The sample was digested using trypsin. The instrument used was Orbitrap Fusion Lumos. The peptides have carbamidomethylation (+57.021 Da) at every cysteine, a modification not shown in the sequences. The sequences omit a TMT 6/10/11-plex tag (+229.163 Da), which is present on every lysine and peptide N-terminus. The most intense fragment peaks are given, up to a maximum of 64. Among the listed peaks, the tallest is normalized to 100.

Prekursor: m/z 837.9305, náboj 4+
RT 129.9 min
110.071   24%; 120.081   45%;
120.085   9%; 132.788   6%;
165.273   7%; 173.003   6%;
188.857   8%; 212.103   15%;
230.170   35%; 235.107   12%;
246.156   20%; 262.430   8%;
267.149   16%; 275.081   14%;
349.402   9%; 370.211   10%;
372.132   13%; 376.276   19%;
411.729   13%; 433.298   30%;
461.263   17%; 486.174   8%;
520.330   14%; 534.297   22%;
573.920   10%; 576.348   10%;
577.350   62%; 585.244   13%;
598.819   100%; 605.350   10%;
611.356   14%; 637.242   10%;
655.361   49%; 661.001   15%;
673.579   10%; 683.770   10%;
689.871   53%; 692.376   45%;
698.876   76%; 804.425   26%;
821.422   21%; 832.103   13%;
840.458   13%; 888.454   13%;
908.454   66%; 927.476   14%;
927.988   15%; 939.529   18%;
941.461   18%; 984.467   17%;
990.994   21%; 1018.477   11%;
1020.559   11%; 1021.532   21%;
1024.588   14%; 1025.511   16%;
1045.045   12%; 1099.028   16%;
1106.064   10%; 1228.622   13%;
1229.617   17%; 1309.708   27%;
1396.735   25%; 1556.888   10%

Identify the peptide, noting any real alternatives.
IMHQTVQELSPNCNVSFLLSEDGSGK
Probability: 99%

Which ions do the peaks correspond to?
{"376.276": "y1+", "433.298": "y2+", "520.330": "y3+", "577.350": "y4+", "692.376": "y5+", "821.422": "y6+", "908.454": "y7+", "1021.532": "y8+", "611.356": "b3+", "370.211": "b4++", "840.458": "b5+", "939.529": "b6+", "534.297": "b7++", "598.819": "b8++", "1309.708": "b9+", "655.361": "b9++", "1396.735": "b10+", "698.876": "b10++", "804.425": "b12++", "941.461": "b14++", "990.994": "b15++", "411.729": "b5-H2O++", "461.263": "b6-H2O++", "689.871": "b10-H2O++", "1025.511": "b16-H2O++", "212.103": "int PN", "235.107": "int SF", "275.081": "int NC", "372.132": "int PNC", "486.174": "int PNCN", "585.244": "int PNCNV", "110.071": "imm(H)", "120.081": "imm(F)", "230.170": "cleaved tag"}

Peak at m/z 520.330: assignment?
The annotation at m/z 520.330 is y3+, which stands for the last 3 residues (SGK), charge 1+.